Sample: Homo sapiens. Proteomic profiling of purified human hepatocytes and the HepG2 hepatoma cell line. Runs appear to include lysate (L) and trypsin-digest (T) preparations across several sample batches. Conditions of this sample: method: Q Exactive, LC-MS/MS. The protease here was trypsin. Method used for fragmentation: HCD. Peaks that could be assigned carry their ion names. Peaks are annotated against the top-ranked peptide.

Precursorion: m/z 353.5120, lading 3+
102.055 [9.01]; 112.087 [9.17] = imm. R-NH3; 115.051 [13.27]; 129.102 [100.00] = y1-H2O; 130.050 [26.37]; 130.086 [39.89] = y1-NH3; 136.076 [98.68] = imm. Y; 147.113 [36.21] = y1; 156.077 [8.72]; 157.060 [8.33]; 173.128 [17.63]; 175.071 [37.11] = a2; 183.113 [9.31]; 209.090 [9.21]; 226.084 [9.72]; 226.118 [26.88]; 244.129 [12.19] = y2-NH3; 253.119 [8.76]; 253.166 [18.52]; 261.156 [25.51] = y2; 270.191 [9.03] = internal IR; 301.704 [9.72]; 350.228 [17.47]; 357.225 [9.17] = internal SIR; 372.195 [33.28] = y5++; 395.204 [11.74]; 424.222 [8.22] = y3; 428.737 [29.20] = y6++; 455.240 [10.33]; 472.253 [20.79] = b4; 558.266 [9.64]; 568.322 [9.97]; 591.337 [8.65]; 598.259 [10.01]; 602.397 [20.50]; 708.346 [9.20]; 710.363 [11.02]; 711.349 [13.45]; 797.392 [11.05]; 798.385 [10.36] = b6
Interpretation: DSIRYYNK
Est. probability: 99%
Modifications: none
Formula: C47H71N13O15
Precursor mass error: -4.8 ppm
Share of listed intensity explained: 60%
Bonds covered: 6 of 7
Protein: DNA topoisomerase 1 (TOP1, P11387)
Protein's organism: Homo sapiens